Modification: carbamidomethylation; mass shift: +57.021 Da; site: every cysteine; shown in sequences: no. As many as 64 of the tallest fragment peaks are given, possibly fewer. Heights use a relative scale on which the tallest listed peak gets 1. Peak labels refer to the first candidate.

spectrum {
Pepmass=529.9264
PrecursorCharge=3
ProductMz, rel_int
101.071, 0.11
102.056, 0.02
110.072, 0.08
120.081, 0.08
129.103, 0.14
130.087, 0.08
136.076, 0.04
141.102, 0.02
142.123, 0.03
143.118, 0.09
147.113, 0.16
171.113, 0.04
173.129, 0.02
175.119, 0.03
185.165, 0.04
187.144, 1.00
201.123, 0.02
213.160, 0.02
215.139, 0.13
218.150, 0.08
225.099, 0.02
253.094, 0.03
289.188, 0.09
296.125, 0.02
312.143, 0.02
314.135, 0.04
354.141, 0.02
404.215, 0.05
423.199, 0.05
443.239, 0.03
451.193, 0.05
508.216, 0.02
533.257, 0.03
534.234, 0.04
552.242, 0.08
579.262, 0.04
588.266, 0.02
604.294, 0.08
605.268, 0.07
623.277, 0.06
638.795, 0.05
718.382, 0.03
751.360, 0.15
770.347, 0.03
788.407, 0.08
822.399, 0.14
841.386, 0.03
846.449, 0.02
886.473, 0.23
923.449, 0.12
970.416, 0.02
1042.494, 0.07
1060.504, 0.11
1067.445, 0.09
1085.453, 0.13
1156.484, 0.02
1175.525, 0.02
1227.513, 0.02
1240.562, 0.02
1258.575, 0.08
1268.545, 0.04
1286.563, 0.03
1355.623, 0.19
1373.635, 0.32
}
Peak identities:
147.113,y1
218.150,y2
289.188,y3
404.215,y4
533.257,y5
604.294,y6
751.360,y7
822.399,y8
923.449,y9
1060.504,y10
1175.525,y11
588.266,y11(2+)
638.795,y12(2+)
1373.635,y13
215.139,b2
129.103,y1-18
130.087,y1-17
201.123,y2-17
1042.494,y10-18
579.262,y11-18(2+)
1258.575,y12-18
1355.623,y13-18
187.144,a2
225.099,DH-28 internal
253.094,DH internal
296.125,PTD-18 internal
314.135,PTD internal
354.141,TDH internal
451.193,PTDH internal
552.242,PTDHT internal
623.277,PTDHTA internal
102.056,imm(E)
110.072,imm(H)
120.081,imm(F)
Sequence: TLPTDHTAFAEDAAK (prob. 99%)
Calculated monoisotopic mass: 1586.7577 Da
Matched intensity: 72%

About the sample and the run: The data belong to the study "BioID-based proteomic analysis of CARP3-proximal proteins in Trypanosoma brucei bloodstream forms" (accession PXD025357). Organism: Trypanosoma brucei. Digest: trypsin. The data come from Q Exactive. The software merged each recognised isotope cluster into one peak at charge 1.